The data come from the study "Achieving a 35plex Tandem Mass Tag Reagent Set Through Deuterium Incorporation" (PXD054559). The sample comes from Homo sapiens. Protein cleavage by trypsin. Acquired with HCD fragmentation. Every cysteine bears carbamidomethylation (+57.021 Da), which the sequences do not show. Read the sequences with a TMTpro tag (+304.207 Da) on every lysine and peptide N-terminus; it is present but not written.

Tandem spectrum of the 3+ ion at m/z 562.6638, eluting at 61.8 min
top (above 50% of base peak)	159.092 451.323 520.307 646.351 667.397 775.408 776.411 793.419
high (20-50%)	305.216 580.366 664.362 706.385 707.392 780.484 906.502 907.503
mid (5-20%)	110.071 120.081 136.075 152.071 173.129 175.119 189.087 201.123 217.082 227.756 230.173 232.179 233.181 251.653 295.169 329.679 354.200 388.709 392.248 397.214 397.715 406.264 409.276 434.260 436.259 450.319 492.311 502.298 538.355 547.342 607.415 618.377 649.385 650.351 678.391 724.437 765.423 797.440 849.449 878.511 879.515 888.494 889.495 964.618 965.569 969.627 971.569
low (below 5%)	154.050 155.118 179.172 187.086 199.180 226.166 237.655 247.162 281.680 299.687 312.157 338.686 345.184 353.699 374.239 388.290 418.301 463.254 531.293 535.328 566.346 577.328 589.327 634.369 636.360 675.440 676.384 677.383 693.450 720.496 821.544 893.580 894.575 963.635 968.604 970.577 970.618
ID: SQWSLLSEK (prob. 99%)
Monoisotopic mass: 1684.9645 Da; Mass error: +3.0 ppm; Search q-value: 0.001; Protein: Histone-lysine N-methyltransferase NSD2 (NSD2, O96028); Location: 489-497; Taxon: Homo sapiens; Order not shown by the fragments: none
What each peak is:
| m/z | ion |
|---|---|
| 451.323 | y(1) |
| 226.166 | y(1)(2+) |
| 580.366 | y(2) |
| 667.397 | y(3) |
| 780.484 | y(4) |
| 392.248 | b(1) |
| 520.307 | b(2) |
| 706.385 | b(3) |
| 793.419 | b(4) |
| 906.502 | b(5) |
| 281.680 | y(2)-18(2+) |
| 649.385 | y(3)-18 |
| 502.298 | b(2)-18 |
| 775.408 | b(4)-18 |
| 888.494 | b(5)-18 |
| 492.311 | a(2) |
| 678.391 | a(3) |
| 765.423 | a(4) |
| 878.511 | a(5) |
| 173.129 | internal SL-28 |
| 189.087 | internal SE-28 |
| 201.123 | internal SL |
| 217.082 | internal SE |
| 159.092 | Imm-W |
| 305.216 | whole tag |
| 879.515 | a(5) iso1 |
| 907.503 | b(5) iso1 |